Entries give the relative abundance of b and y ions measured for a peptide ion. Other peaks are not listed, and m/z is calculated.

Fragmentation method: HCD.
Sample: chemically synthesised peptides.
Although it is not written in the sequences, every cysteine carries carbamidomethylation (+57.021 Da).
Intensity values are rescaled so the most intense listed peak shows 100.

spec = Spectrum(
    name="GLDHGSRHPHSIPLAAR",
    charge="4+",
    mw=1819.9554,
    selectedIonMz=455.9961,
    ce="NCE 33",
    peak_mz=[171.113, 175.119, 212.103, 246.156, 264.169, 286.140, 317.193, 362.180, 365.513, 394.523, 430.277, 430.710, 479.236, 480.220, 481.283, 512.615, 527.330, 547.766, 550.957, 591.282, 640.414, 647.824, 699.889, 723.353, 727.446, 860.412],
    I=[5, 16, 1, 5, 56, 1, 43, 2, 7, 16, 35, 7, 3, 1, 1, 5, 100, 22, 4, 34, 1, 12, 2, 4, 3, 7],
    ion=["b2", "y1", "b4^2", "y2", "y5^2", "b3", "y3", "b7^2", "b10^3", "b11^3", "y4", "b8^2", "b9^2", "b5", "y9^2", "y14^3", "y5", "b10^2", "y15^3", "b11^2", "y6", "b12^2", "y13^2", "b7", "y7", "b8"]
)

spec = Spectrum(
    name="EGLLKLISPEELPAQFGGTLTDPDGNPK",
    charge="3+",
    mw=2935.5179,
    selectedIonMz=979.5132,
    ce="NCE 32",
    peak_mz=[147.113, 187.071, 244.166, 300.155, 358.208, 413.239, 415.230, 530.257, 540.819, 541.334, 605.340, 627.310, 654.419, 659.817, 710.408, 723.847, 742.337, 745.927, 767.503, 807.892, 843.384, 854.535, 864.434, 956.468, 1057.516, 1080.630, 1114.537, 1171.559, 1209.672, 1318.627, 1322.757, 1446.686, 1490.846, 1517.723, 1614.776, 1618.905, 1727.860],
    I=[2, 3, 20, 12, 3, 7, 23, 3, 1, 6, 4, 100, 19, 1, 2, 1, 13, 1, 23, 8, 23, 15, 1, 12, 6, 5, 10, 31, 17, 17, 17, 3, 2, 3, 7, 1, 1],
    ion=["y1", "b2", "y2", "b3", "y3", "b4", "y4", "y5", "b10^2", "b5", "b11^2", "y6", "b6", "y13^2", "b13^2", "y14^2", "y7", "b14^2", "b7", "y16^2", "y8", "b8", "y17^2", "y9", "y10", "b10", "y11", "y12", "b11", "y13", "b12", "y14", "b14", "y15", "y16", "b15", "y17"]
)

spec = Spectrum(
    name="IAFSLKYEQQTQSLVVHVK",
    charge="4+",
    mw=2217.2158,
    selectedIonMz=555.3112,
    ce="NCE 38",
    peak_mz=[147.113, 185.128, 192.124, 246.181, 332.197, 383.240, 419.229, 476.761, 482.309, 532.313, 581.377, 694.461, 781.493, 823.471, 909.552, 952.514, 1010.599, 1080.572],
    I=[36, 86, 4, 32, 3, 100, 3, 3, 71, 3, 63, 22, 58, 4, 13, 4, 12, 8],
    ion=["y1", "b2", "y3^2", "y2", "b3", "y3", "b4", "b8^2", "y4", "b5", "y5", "y6", "y7", "b7", "y8", "b8", "y9", "b9"]
)

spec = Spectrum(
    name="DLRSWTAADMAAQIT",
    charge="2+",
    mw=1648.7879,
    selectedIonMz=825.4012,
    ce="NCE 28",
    peak_mz=[120.066, 233.150, 361.208, 385.219, 508.743, 574.264, 609.782, 645.301, 658.331, 709.330, 759.378, 765.872, 830.416, 901.453, 1016.480, 1147.520, 1218.557, 1289.594, 1417.653],
    I=[11, 44, 13, 12, 60, 75, 100, 59, 13, 27, 12, 40, 23, 36, 82, 42, 48, 70, 73],
    ion=["y1", "y2", "y3", "b3", "b9^2", "b10^2", "b11^2", "b12^2", "b5", "b13^2", "b6", "b14^2", "b7", "b8", "b9", "b10", "b11", "b12", "b13"]
)

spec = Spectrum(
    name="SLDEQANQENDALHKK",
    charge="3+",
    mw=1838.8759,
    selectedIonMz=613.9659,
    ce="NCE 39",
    peak_mz=[147.113, 201.123, 275.208, 316.150, 412.267, 525.351, 596.388, 598.805, 634.323, 711.415, 825.458, 954.500, 1082.559, 1196.602, 1267.639],
    I=[26, 87, 59, 38, 100, 24, 39, 6, 15, 25, 41, 39, 16, 34, 24],
    ion=["y1", "b2", "y2", "b3", "y3", "y4", "y5", "y10^2", "y11^2", "y6", "y7", "y8", "y9", "y10", "y11"]
)

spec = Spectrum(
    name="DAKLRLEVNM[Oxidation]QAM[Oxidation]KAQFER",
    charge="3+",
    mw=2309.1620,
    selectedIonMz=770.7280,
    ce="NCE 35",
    peak_mz=[175.119, 187.071, 226.119, 292.679, 304.162, 315.166, 389.714, 413.743, 428.250, 451.230, 463.277, 520.298, 579.289, 584.352, 593.816, 650.326, 697.436, 778.421],
    I=[100, 8, 10, 3, 11, 4, 8, 10, 9, 17, 7, 9, 27, 10, 8, 68, 4, 31],
    ion=["y1", "b2", "y3^2", "b5^2", "y2", "b3", "y6^2", "b7^2", "b4", "y3", "b8^2", "b9^2", "y4", "b5", "b10^2", "y5", "b6", "y6"]
)

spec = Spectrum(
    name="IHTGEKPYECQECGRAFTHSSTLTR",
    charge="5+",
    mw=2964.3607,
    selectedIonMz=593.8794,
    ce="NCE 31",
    peak_mz=[175.119, 251.150, 352.198, 389.251, 401.214, 490.298, 538.262, 577.330, 584.281, 608.277, 664.362, 666.357, 667.352, 734.993, 747.368, 767.344, 768.009, 801.421, 811.889, 958.923, 1020.455],
    I=[23, 100, 16, 17, 11, 32, 10, 44, 8, 13, 86, 15, 12, 8, 10, 44, 52, 11, 13, 7, 13],
    ion=["y1", "b2", "b3", "y3", "y7^2", "y4", "b5", "y5", "y15^3", "b10^2", "y6", "b6", "y12^2", "y18^3", "y13^2", "y19^3", "b19^3", "y7", "y14^2", "b16^2", "y17^2"]
)

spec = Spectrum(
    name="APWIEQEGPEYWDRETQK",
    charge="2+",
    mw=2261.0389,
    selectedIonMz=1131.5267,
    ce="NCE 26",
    peak_mz=[169.097, 275.171, 355.176, 376.219, 468.261, 597.303, 661.363, 725.362, 776.390, 854.404, 897.900, 911.426, 954.442, 962.469, 994.445, 1047.482, 1058.474, 1096.008, 1125.532, 1137.521, 1351.628, 1408.649, 1537.692, 1601.691, 1665.750],
    I=[4, 6, 35, 20, 21, 35, 75, 17, 19, 70, 17, 28, 39, 18, 14, 100, 58, 43, 25, 7, 18, 64, 8, 14, 7],
    ion=["b2", "y2", "b3", "y3", "b4", "b5", "y5", "b6", "y6", "b7", "y14^2", "b8", "y15^2", "y7", "b16^2", "y16^2", "b17^2", "y17^2", "y8", "b10", "y10", "y11", "y12", "b13", "y13"]
)

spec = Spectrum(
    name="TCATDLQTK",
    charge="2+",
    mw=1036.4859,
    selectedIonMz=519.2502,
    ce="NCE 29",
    peak_mz=[147.113, 248.160, 262.086, 333.123, 353.193, 376.219, 434.170, 468.726, 489.303, 549.197, 604.330, 662.281, 705.378, 776.415, 790.340, 891.388, 936.445],
    I=[3, 8, 38, 8, 1, 5, 1, 18, 10, 2, 12, 1, 37, 100, 1, 1, 7],
    ion=["y1", "y2", "b2", "b3", "y6^2", "y3", "b4", "y8^2", "y4", "b5", "y5", "b6", "y6", "y7", "b7", "b8", "y8"]
)

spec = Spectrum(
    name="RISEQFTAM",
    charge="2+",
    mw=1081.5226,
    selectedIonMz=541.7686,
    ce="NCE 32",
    peak_mz=[150.058, 221.095, 270.192, 307.666, 322.143, 357.224, 381.201, 431.725, 467.243, 486.267, 614.326, 761.394, 862.442, 933.479],
    I=[91, 59, 7, 12, 5, 6, 3, 22, 5, 35, 100, 53, 52, 40],
    ion=["y1", "y2", "b2", "b5^2", "y3", "b3", "b6^2", "b7^2", "b8^2", "b4", "b5", "b6", "b7", "b8"]
)